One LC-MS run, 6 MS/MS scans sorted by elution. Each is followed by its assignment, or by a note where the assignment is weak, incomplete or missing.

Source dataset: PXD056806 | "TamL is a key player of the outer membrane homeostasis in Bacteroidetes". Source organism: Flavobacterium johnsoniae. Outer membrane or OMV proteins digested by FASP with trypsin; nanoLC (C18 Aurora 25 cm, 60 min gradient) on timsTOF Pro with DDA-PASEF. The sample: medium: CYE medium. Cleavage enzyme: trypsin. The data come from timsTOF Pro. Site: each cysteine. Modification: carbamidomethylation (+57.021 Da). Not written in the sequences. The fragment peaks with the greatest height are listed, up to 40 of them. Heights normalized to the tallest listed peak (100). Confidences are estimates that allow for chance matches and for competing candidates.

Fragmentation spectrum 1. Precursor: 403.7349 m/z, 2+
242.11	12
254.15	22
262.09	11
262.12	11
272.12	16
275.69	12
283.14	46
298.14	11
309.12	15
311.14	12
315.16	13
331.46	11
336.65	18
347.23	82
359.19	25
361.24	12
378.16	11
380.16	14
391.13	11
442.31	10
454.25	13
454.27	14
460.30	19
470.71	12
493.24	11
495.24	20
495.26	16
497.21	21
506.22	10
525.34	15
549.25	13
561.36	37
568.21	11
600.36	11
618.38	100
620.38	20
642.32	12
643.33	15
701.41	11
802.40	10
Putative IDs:
1. STGTISLK: 90%
Chemical formula: C34H63N9O13
Monoisotopic mass: 805.4545 Da
From protein: Membrane fusion protein, multidrug efflux system (SAMN05444388_104358, A0A1M5MYU6)
Peak identities: 347.23 = y3, 359.19 = int. GTIS, 561.36 = y5, 600.36 = y6-H2O, 618.38 = y6, 701.41 = y7-H2O

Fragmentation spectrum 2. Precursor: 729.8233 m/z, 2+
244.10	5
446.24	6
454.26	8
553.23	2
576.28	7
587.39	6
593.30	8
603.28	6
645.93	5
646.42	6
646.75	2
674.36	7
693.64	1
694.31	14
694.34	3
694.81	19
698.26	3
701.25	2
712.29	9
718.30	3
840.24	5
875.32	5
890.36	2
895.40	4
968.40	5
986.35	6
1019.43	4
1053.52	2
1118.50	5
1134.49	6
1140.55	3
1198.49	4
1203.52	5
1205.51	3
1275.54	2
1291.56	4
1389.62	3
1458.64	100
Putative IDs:
1. APSAFEDTYSENK: 90%
Chemical formula: C63H91N15O25
Monoisotopic mass: 1457.6311 Da
Peak identities: 603.28 = b6, 694.31 = y12 2+, 694.81 = y12 2+ M+1, 718.30 = b7, 968.40 = y8-NH3, 1198.49 = b11, 1203.52 = y10, 1458.64 = p

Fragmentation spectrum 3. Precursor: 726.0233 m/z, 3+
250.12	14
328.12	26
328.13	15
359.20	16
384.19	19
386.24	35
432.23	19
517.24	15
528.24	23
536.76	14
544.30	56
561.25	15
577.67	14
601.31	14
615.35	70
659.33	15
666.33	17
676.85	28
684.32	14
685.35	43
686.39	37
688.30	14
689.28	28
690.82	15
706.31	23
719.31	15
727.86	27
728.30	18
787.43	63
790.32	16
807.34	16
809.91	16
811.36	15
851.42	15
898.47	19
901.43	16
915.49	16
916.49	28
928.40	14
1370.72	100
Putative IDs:
1. SDIENFTPSAQAQTAASAPAAK: 90%
Chemical formula: C92H146N26O35
Monoisotopic mass: 2175.0444 Da
From protein: Dihydrolipoamide acetyltransferase component of pyruvate dehydrogenase complex (SAMN05444388_101382, A0A1M5GET9)
Peak identities: 384.19 = int. PSAQ, 386.24 = y4, 544.30 = y6, 615.35 = y7, 676.85 = y15-NH3 2+, 685.35 = y15 2+, 686.39 = y8, 688.30 = b6-H2O, 689.28 = b6-NH3, 706.31 = b6, 787.43 = y9, 790.32 = b7-NH3, 807.34 = b7, 898.47 = y10-NH3, 915.49 = y10

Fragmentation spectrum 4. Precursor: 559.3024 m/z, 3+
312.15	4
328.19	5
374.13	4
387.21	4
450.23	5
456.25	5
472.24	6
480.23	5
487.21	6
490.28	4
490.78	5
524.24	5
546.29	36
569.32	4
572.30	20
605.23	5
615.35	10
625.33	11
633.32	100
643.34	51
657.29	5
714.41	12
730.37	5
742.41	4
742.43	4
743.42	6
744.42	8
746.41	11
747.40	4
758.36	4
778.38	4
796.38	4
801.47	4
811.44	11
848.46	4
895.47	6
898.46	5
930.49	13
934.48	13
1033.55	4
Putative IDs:
1. KGDLTGAVSTISGNDLK: 90%
Chemical formula: C70H122N20O27
Monoisotopic mass: 1674.8788 Da
From protein: TonB-linked outer membrane protein, SusC/RagA family (SAMN05444388_103166, A0A1M5KPX7)
Peak identities: 374.13 = int. SGND, 472.24 = y4-NH3, 546.29 = y5, 615.35 = a7, 625.33 = b7-H2O, 633.32 = y6, 643.34 = b7, 742.41 = b8, 746.41 = y7, 811.44 = b9-H2O, 930.49 = b10, 934.48 = y9, 1033.55 = y10

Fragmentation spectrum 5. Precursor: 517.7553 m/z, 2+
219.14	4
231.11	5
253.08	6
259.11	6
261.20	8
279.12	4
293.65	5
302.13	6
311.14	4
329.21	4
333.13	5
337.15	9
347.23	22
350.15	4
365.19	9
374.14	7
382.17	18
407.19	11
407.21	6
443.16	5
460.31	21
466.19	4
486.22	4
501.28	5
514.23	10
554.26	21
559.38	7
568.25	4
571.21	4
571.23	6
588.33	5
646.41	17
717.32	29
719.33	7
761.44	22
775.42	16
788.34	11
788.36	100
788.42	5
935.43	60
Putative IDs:
1. VFAYFMEK: 99%
Chemical formula: C51H71N9O12S
Monoisotopic mass: 1033.4943 Da
Peak identities: 311.14 = int. YF, 382.17 = int. FAY, 407.19 = y3, 554.26 = y4, 717.32 = y5, 788.36 = y6, 935.43 = y7

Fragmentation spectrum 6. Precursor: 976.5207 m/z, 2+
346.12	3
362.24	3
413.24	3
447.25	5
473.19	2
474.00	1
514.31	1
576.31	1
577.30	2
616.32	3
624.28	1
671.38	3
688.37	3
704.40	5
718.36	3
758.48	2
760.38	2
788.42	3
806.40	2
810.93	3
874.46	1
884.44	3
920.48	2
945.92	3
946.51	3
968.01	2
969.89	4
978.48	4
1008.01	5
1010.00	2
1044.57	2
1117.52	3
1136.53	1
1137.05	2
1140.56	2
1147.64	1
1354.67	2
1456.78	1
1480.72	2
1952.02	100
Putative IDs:
1. LAYDTEILSEIKENSVK: 45%
2. LAYDTEIISEIKENSVK: 45%
The I/L forms fit the peaks equally well.
Peak identities (top candidate): 447.25 = y4, 576.31 = y5, 704.40 = y6, 806.40 = b7, 884.44 = y15 2+, 946.51 = y8, 968.01 = p-NH3 2+, 1117.52 = b10-H2O, 1952.02 = p